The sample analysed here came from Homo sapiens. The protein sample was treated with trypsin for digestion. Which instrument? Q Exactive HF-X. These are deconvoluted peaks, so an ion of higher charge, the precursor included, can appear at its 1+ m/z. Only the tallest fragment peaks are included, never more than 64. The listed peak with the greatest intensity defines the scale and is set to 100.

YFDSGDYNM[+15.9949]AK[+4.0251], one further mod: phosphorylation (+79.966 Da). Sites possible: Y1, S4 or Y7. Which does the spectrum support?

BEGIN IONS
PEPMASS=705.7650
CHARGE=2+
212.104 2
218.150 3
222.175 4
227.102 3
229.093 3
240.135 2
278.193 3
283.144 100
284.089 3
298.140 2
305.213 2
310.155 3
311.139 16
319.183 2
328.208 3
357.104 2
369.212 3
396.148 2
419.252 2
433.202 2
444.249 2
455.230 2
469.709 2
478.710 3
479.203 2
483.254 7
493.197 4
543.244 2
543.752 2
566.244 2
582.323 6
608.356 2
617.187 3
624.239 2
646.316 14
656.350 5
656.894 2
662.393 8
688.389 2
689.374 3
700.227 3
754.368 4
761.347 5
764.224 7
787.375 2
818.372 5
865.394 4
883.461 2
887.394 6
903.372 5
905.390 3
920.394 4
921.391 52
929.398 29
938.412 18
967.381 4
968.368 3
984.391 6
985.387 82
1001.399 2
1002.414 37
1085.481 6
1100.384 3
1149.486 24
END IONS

b(2) at 311.139, y(8)²⁺ at 493.197 and y(8) at 985.387 can be explained by S4 but not by Y1. The ions y(5) at 646.316, y(6) at 761.347 and y(7) at 818.372 fit S4 and not Y7. The site is S4: YFDS[+79.9663]GDYNM[+15.9949]AK[+4.0251].

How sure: 99%
Fragment assignments: 222.175 (y(2)), 369.212 (y(3)), 483.254 (y(4)), 646.316 (y(5)), 761.347 (y(6)), 818.372 (y(7)), 985.387 (y(8)), 493.197 (y(8)²⁺), 1100.384 (y(9)), 624.239 (y(10)²⁺), 311.139 (b(2)), 305.213 (y(3)-CH4SO), 419.252 (y(4)-CH4SO), 582.323 (y(5)-CH4SO), 754.368 (y(7)-CH4SO), 887.394 (y(8)-H3PO4), 1002.414 (y(9)-H3PO4), 1149.486 (y(10)-H3PO4), 283.144 (a(2))